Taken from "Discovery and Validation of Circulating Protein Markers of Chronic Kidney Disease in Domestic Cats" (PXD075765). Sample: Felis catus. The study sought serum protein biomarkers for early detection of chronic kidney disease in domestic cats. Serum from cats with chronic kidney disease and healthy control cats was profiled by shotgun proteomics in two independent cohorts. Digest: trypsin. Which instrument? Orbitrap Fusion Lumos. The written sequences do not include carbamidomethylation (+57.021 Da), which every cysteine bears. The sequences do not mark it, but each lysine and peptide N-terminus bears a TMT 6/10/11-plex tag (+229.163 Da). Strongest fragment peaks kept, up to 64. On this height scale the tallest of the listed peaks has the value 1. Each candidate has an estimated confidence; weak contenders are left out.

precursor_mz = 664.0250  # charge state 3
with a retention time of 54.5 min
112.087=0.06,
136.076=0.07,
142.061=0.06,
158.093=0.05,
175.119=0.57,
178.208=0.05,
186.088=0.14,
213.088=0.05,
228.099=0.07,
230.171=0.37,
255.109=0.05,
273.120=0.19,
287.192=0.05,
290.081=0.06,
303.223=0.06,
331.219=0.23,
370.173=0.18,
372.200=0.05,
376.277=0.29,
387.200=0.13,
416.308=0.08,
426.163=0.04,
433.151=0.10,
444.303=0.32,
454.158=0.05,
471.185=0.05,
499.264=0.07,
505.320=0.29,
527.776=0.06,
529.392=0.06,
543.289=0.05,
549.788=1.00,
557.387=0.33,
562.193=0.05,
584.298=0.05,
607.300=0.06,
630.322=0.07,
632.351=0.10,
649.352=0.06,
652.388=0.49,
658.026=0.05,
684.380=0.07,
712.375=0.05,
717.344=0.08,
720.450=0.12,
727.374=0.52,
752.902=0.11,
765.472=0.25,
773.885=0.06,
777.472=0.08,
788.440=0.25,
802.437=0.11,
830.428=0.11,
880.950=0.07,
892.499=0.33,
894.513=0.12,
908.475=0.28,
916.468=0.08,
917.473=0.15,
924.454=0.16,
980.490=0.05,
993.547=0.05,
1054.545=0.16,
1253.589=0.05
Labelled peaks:
175.119 → y1 +R
549.788 → y10(2+)
607.300 → y11(2+) +D
717.344 → y13(2+) +YG
773.885 → y14(2+) +I
830.428 → y15(2+) +I
331.219 → b1 +T
444.303 → b2 +I
557.387 → b3 +I
720.450 → b4 +Y
777.472 → b5 +G
892.499 → b6 +D
908.475 → b15(2+)
158.093 → y1-17
1253.589 → y12-17
303.223 → a1
416.308 → a2
529.392 → a3
658.026 → parent-18(3+)
112.087 → imm R-17
136.076 → imm Y
230.171 → intact tag
Peptide candidates: {"TIIYGDNSRPSGVPER": "60%", "TIIYSNANRPSGVPDR isolated at M+1": "30%"}
The evidence is split between these peptides.